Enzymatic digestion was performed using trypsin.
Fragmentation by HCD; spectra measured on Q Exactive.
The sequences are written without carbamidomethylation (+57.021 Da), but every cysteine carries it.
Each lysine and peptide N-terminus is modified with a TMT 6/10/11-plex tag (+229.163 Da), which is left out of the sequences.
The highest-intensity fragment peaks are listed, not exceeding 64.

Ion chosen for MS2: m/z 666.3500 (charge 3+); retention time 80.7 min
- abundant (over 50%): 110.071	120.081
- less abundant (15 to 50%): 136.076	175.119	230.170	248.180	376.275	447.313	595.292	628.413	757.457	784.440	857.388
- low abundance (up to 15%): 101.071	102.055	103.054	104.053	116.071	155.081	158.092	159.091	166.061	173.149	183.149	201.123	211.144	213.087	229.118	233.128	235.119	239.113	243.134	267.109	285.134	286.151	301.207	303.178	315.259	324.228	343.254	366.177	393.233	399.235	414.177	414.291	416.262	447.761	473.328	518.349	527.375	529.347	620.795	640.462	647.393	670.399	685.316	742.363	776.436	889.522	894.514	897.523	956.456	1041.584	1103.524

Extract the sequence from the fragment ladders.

A neutral mass of 1996.028 Da follows from the precursor at m/z 666.3500 with charge 3+.

y ions: C-terminus first, starting mass water plus a proton (19.018):
y1 175.119: +156.101 = R
y2 303.178: +128.059 = Q
y3 416.262: +113.084 = L/I
y4 529.347: +113.085 = L/I
y5 628.413: +99.066 = V
y6 757.457: +129.044 = E
y7 894.514: +137.057 = H
y8 1041.584: +147.070 = F
Difference between MH+ and the last y ion: 955.45 = an unassigned stretch

b fragments, read from the N-terminus, starting with one proton (1.007):
b1 393.233: +392.226 = Y with the terminal +229.16
b3 595.292: +202.059 = maybe A + M, or D + S; order not shown
b4 742.363: +147.071 = F
b5 857.388: +115.025 = D
b6 956.456: +99.068 = V
b7 1103.524: +147.068 = F

Partial sequence: Y[202.059 Da]FDVFHEVLLQR. Any L could be I.

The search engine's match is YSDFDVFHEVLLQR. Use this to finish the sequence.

202.059 = SD (calculated 202.059)
Calculated mass 1996.026 Da; observed 1996.028 Da.

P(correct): 99%
Peak identities: 175.12 y1, 303.18 y2, 416.26 y3, 529.35 y4, 628.41 y5, 757.46 y6, 894.51 y7, 447.76 y7^2+, 1041.58 y8, 393.23 b1, 595.29 b3, 742.36 b4, 857.39 b5, 956.46 b6, 1103.52 b7, 620.80 b8^2+, 685.32 b9^2+, 158.09 y1-NH3, 286.15 y2-NH3, 399.24 y3-NH3, 201.12 int(EV-CO), 229.12 int(EV), 239.11 int(HE-CO), 267.11 int(HE), 285.13 int(FH), 366.18 int(HEV), 414.18 int(FHE), 101.07 immonium Q, 102.06 immonium E, 110.07 immonium H, 120.08 immonium F, 136.08 immonium Y, 230.17 cleaved tag